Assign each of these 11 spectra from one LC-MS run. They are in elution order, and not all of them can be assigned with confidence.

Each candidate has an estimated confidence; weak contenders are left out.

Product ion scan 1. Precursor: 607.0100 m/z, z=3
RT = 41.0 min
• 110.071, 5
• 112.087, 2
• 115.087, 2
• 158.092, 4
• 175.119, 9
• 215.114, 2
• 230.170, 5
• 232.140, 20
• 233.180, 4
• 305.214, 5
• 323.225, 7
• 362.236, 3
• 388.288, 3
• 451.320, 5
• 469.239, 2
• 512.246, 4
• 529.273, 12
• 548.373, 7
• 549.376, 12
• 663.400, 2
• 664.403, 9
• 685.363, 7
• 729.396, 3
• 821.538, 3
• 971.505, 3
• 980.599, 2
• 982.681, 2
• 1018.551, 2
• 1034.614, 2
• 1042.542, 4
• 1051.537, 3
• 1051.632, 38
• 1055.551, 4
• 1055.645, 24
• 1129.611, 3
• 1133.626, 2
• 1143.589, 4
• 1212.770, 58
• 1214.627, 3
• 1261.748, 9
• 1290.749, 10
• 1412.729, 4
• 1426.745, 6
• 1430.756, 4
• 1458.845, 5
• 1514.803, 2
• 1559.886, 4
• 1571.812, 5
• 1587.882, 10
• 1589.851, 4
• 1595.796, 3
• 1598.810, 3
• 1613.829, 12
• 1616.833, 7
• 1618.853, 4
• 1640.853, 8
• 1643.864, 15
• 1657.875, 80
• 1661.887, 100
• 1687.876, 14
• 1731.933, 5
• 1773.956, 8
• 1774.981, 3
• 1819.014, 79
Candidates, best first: not identified

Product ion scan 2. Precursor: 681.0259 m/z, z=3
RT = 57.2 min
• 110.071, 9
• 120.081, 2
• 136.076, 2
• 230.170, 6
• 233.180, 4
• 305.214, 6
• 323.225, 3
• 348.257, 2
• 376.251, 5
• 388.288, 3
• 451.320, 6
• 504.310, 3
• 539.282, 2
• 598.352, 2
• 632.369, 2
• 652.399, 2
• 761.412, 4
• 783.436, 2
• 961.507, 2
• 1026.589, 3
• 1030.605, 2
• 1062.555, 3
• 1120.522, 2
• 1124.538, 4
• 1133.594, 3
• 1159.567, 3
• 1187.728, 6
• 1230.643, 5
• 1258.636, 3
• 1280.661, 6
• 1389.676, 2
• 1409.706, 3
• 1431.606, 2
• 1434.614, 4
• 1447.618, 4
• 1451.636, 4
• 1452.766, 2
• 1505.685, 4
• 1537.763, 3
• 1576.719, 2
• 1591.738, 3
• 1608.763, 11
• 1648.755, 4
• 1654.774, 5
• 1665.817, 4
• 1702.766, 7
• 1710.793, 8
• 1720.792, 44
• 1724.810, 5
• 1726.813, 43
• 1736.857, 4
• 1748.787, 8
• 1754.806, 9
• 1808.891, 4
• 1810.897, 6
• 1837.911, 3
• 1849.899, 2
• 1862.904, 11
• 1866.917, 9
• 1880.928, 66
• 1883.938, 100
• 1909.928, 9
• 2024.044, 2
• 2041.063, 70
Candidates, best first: not identified

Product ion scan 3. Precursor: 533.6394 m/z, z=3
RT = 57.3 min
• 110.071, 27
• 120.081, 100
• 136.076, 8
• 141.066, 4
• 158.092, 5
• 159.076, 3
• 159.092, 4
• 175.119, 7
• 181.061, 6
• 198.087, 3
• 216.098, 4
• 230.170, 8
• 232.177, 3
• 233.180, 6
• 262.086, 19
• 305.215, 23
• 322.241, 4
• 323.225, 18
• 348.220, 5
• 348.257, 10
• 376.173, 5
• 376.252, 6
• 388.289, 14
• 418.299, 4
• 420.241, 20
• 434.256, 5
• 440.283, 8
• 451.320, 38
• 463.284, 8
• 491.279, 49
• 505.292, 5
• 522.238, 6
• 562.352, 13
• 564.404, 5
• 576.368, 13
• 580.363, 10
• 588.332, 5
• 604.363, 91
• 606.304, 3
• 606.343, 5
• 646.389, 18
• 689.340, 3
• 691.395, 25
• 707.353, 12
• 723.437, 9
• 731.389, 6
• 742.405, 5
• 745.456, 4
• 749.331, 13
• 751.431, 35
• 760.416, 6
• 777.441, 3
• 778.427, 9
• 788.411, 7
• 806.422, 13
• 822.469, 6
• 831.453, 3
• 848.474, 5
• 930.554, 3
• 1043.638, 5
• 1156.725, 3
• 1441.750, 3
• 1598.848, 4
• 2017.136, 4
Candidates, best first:
#1 (+304.21)-DALFAS(-18.01)QEK(+304.21) 90%
Modified residues: a TMTpro tag on the N-terminus, dehydration on S6 and a TMTpro tag on K9 | Order not shown by the fragments: S6-Q7
Labelled peaks: 120.081 = imm. F, 141.066 = AS(-18.01) internal, 198.087 = S(-18.01)Q internal, 305.215 = tag ion, 420.241 = b1, 451.320 = y1, 463.284 = a2, 491.279 = b2, 562.352 = y2-H2O, 576.368 = a3, 580.363 = y2, 604.363 = b3, 691.395 = y3-NH3, 723.437 = a4, 751.431 = b4, 760.416 = y4-NH3, 777.441 = y4, 822.469 = b5, 831.453 = y5-NH3, 848.474 = y5

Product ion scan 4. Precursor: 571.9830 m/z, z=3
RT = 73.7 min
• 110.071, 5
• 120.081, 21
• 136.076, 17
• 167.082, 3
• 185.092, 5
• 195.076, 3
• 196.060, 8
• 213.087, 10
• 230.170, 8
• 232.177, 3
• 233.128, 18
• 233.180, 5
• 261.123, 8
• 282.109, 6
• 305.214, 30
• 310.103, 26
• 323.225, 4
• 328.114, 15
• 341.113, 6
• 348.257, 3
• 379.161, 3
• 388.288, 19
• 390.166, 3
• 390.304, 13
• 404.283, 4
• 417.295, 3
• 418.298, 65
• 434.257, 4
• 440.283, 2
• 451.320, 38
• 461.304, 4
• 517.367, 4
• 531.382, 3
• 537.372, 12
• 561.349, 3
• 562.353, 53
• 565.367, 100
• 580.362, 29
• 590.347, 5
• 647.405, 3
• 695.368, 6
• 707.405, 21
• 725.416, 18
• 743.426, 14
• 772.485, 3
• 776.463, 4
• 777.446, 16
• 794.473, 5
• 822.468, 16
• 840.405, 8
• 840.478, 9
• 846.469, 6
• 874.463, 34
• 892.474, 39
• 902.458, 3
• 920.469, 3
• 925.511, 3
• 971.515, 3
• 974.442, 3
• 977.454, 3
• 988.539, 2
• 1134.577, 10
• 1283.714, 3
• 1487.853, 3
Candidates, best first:
#1 (+304.21)-LFPDD(-18.01)PYEK(+304.21) 80%
#2 anything else 20%
Labelled peaks: 120.081 = imm. F, 136.076 = imm. Y, 167.082 = D(-18.01)P-CO internal, 185.092 = PD-CO internal, 195.076 = D(-18.01)P internal, 213.087 = PD internal, 233.128 = PY-CO internal, 261.123 = PY internal, 305.214 = tag ion, 310.103 = PDD(-18.01) internal, 390.166 = PYE internal, 390.304 = a1, 418.298 = b1, 451.320 = y1, 537.372 = a2, 562.353 = y2-H2O, 565.367 = b2, 580.362 = y2, 725.416 = y3-H2O, 743.426 = y3, 777.446 = b4, 822.468 = y4-H2O, 840.478 = y4, 846.469 = a5, 874.463 = b5, 920.469 = y5-NH3, 971.515 = b6, 1134.577 = b7

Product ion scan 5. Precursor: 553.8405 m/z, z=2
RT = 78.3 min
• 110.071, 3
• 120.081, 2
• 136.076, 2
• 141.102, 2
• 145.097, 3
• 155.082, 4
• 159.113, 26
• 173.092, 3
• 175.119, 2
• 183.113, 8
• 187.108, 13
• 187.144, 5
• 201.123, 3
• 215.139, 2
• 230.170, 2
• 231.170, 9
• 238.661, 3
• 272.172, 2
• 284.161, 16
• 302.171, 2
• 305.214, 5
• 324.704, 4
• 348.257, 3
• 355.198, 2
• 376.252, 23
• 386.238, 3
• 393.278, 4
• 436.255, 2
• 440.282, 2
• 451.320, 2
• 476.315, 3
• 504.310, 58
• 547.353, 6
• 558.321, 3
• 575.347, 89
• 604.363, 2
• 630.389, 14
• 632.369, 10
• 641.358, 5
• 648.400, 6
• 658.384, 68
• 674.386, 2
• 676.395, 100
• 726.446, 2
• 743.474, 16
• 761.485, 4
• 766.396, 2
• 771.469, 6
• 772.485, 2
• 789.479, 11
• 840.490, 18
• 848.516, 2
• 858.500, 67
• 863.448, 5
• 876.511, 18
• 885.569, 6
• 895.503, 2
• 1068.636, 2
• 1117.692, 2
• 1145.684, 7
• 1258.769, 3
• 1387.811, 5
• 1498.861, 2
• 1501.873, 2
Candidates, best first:
#1 (+304.21)-AQATISVL 98%
Modified residues: a TMTpro tag on the N-terminus | Order not shown by the fragments: V7-L8
Labelled peaks: 145.097 = AT-CO internal, 155.082 = AT-H2O internal, 159.113 = SV-CO internal, 173.092 = AT internal, 183.113 = IS-H2O internal, 187.108 = SV internal, 187.144 = TI-CO internal, 201.123 = IS internal, 215.139 = TI internal, 231.170 = y2, 284.161 = TIS-H2O internal, 302.171 = TIS internal, 305.214 = tag ion, 348.257 = a1, 376.252 = b1, 476.315 = a2, 504.310 = b2, 547.353 = a3, 558.321 = b3-NH3, 575.347 = b3, 648.400 = a4, 658.384 = b4-H2O, 676.395 = b4, 761.485 = a5, 771.469 = b5-H2O, 789.479 = b5, 848.516 = a6, 858.500 = b6-H2O, 876.511 = b6

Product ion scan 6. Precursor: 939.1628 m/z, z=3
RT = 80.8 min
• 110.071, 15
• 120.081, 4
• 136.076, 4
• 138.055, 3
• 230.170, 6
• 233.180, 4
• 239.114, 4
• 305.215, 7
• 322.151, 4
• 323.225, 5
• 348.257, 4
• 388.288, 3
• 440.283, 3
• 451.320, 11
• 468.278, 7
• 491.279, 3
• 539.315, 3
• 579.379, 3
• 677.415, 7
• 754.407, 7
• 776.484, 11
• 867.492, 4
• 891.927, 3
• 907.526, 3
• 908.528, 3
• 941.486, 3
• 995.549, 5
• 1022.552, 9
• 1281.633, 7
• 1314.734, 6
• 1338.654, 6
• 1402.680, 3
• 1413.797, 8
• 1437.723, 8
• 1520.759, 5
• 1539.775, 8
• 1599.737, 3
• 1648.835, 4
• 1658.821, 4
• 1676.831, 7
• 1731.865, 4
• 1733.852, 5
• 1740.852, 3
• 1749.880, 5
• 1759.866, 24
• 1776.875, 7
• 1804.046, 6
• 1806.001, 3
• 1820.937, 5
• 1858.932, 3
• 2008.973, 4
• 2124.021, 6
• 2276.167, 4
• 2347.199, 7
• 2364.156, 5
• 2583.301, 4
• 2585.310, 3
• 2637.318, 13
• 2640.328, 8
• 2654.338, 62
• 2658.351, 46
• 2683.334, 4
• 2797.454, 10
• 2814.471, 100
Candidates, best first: no confident match

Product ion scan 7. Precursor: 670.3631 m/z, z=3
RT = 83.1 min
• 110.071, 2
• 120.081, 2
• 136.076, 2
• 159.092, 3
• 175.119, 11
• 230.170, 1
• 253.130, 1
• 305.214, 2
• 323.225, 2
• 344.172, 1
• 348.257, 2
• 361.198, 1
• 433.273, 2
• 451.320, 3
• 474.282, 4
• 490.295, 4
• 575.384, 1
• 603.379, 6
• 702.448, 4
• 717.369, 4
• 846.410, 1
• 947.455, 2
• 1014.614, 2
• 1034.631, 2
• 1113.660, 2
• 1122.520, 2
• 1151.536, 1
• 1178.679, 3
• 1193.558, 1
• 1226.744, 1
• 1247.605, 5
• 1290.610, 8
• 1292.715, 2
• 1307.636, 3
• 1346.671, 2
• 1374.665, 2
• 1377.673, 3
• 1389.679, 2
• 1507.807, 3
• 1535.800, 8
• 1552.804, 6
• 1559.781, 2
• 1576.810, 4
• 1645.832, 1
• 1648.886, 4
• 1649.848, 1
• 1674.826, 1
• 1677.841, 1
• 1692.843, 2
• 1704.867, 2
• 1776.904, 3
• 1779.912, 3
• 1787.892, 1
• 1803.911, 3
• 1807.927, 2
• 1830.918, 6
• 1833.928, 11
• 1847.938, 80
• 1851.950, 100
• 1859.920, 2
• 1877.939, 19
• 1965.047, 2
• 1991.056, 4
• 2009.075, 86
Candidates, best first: no confident match

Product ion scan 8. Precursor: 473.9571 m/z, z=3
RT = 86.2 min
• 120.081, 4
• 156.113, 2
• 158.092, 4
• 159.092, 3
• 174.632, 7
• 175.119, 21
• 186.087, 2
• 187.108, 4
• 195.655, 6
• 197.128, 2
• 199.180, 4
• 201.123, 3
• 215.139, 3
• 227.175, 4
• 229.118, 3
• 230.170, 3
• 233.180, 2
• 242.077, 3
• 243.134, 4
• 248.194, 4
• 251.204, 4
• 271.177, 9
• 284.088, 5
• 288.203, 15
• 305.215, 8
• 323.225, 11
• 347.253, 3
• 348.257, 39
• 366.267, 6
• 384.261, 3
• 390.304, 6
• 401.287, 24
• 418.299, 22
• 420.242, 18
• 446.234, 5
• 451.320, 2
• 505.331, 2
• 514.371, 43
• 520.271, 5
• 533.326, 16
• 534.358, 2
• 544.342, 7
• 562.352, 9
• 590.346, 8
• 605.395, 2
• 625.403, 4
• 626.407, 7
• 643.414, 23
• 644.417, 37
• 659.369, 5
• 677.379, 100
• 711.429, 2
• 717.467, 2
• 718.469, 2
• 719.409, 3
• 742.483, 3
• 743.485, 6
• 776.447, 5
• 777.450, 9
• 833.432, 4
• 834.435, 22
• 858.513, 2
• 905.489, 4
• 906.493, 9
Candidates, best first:
#1 (+304.21)-IGSDVELLLR picked at isotope +1 99%
Modified residues: a TMTpro tag on the N-terminus | Order not shown by the fragments: G2-S3
Labelled peaks: 158.092 = y1-NH3, 175.119 = y1, 199.180 = LL-CO internal, 201.123 = VE-CO internal, 215.139 = EL-CO internal, 227.175 = LL internal, 229.118 = VE internal, 243.134 = EL internal, 271.177 = y2-NH3, 288.203 = y2, 305.215 = tag ion, 384.261 = y3-NH3, 390.304 = a1, 401.287 = y3, 418.299 = b1, 514.371 = y4, 534.358 = a3, 544.342 = b3-H2O, 562.352 = b3, 625.403 = y5-H2O, 626.407 = y5-H2O 13C, 643.414 = y5, 644.417 = y5 13C, 659.369 = b4-H2O, 677.379 = b4, 742.483 = y6, 743.485 = y6 13C, 776.447 = b5, 777.450 = b5 13C, 905.489 = b6, 906.493 = b6 13C

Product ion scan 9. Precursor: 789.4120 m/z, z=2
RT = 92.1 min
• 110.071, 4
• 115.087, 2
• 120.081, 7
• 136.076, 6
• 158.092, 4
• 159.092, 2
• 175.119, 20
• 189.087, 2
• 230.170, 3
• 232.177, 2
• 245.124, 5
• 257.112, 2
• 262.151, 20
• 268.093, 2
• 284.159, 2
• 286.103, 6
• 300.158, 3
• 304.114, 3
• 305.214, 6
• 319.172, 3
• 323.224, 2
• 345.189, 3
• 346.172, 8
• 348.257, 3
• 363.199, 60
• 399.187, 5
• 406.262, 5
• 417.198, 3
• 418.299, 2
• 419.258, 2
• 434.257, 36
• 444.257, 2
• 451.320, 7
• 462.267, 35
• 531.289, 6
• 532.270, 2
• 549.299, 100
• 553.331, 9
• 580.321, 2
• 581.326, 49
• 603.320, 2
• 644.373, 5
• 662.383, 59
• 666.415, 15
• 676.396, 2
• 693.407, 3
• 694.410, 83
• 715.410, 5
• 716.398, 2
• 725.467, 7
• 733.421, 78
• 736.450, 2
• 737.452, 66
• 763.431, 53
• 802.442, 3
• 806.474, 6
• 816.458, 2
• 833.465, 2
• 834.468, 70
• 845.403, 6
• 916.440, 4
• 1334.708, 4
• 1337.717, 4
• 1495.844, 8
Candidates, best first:
#1 (+304.21)-EFIC(+47.98)ALSVTSR 90%
Modified residues: a TMTpro tag on the N-terminus and trioxidation on C4 | Order not shown by the fragments: none
Labelled peaks: 120.081 = imm. F, 158.092 = y1-NH3, 175.119 = y1, 189.087 = TS internal, 245.124 = y2-NH3, 262.151 = y2, 305.214 = tag ion, 345.189 = y3-H2O, 346.172 = y3-NH3, 363.199 = y3, 406.262 = a1, 434.257 = b1, 444.257 = y4-H2O, 462.267 = y4, 531.289 = y5-H2O, 532.270 = y5-NH3, 549.299 = y5, 553.331 = a2, 581.326 = b2, 644.373 = y6-H2O, 662.383 = y6, 666.415 = a3, 676.396 = b3-H2O, 694.410 = b3, 715.410 = y7-H2O, 716.398 = y7-NH3, 733.421 = y7, 845.403 = b4, 916.440 = b5

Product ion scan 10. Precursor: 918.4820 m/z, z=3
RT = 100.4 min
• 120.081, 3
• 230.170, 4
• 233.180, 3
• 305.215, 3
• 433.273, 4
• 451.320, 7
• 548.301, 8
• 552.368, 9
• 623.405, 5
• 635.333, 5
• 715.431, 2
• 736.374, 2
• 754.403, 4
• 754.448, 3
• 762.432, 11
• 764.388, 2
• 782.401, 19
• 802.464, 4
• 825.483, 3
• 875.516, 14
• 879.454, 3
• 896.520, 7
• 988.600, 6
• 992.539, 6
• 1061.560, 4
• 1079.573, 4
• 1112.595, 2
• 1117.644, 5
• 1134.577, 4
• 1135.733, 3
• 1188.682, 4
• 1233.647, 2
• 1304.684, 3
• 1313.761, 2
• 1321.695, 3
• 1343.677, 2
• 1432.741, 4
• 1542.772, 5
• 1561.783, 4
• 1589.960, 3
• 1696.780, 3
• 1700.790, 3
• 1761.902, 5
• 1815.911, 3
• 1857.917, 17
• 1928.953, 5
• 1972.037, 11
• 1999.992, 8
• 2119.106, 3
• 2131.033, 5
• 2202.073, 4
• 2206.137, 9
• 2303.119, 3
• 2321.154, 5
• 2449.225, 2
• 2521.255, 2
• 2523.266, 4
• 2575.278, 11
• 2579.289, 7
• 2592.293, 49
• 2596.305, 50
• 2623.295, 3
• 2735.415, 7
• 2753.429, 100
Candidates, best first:
#1 (+304.21)-QDSFPISLEQAVTDAAMATK(+304.21) and a sodium ion in place of a proton (+21.982 Da), position not fixed by the fragments 90%
Labelled peaks: 120.081 = imm. F, 305.215 = tag ion, 433.273 = b1, 451.320 = y1, 548.301 = b2, 552.368 = y2, 623.405 = y3, 635.333 = b3, 754.403 = a4, 754.448 = y4, 764.388 = b4-H2O, 782.401 = b4, 825.483 = y5, 879.454 = b5, 896.520 = y6, 992.539 = b6, 1061.560 = b7-H2O, 1079.573 = b7, 1134.577 = y8, 1233.647 = y9, 1304.684 = y10, 1321.695 = b9, 1432.741 = y11, 1561.783 = y12, 1761.902 = y14, 1857.917 = b14, 1928.953 = b15, 1972.037 = y16, 1999.992 = b16, 2119.106 = y17, 2131.033 = b17, 2202.073 = b18, 2206.137 = y18, 2303.119 = b19, 2321.154 = y19, 2753.429 = parent

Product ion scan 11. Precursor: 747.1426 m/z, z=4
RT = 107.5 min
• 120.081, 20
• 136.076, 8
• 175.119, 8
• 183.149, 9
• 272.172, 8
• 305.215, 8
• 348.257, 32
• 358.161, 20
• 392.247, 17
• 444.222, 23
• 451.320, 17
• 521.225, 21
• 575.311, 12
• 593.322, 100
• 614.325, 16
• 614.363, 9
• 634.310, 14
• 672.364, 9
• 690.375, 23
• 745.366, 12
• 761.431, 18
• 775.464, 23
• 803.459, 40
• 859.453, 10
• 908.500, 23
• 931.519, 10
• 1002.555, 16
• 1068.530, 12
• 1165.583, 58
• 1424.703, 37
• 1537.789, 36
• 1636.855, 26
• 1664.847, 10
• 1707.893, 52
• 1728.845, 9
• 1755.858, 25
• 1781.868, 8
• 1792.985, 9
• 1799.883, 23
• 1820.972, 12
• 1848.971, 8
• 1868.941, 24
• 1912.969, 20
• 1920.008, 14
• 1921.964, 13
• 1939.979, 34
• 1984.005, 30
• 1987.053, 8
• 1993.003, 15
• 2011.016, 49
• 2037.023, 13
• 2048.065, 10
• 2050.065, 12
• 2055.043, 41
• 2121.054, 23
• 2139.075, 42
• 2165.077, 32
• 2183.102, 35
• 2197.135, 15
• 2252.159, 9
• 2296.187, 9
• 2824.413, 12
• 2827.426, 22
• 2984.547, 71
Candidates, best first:
#1 (+304.21)-SGSGPIQAALAELVALPC(+57.02)FFTLQPR with a calcium ion in place of two protons (+37.947 Da); the site is not settled 90%
Labelled peaks: 120.081 = imm. F, 175.119 = y1, 272.172 = y2, 305.215 = tag ion, 392.247 = b1, 575.311 = b4-H2O, 593.322 = b4, 614.363 = y5, 672.364 = b5-H2O, 690.375 = b5, 761.431 = y6, 775.464 = a6, 803.459 = b6, 908.500 = y7, 931.519 = b7, 1002.555 = b8, 1068.530 = y8, 1165.583 = y9, 1424.703 = b12, 1537.789 = b13, 1636.855 = b14, 1707.893 = b15, 1728.845 = y14, 1781.868 = y15-H2O, 1792.985 = a16, 1799.883 = y15, 1820.972 = b16, 1912.969 = y16, 1984.005 = y17, 2037.023 = y18-H2O, 2055.043 = y18, 2165.077 = y19-H2O, 2183.102 = y19, 2296.187 = y20

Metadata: Derived from Rattus norvegicus. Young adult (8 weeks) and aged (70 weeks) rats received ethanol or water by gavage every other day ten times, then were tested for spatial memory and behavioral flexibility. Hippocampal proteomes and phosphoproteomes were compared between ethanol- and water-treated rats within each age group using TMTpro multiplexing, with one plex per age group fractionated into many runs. The sample: material: hippocampus; time: aged (70 weeks old at start); tmt mix: ethanol gavage and water gavage rats; fraction: 3. The proteins had been digested by trypsin. Data acquired on Q Exactive HF.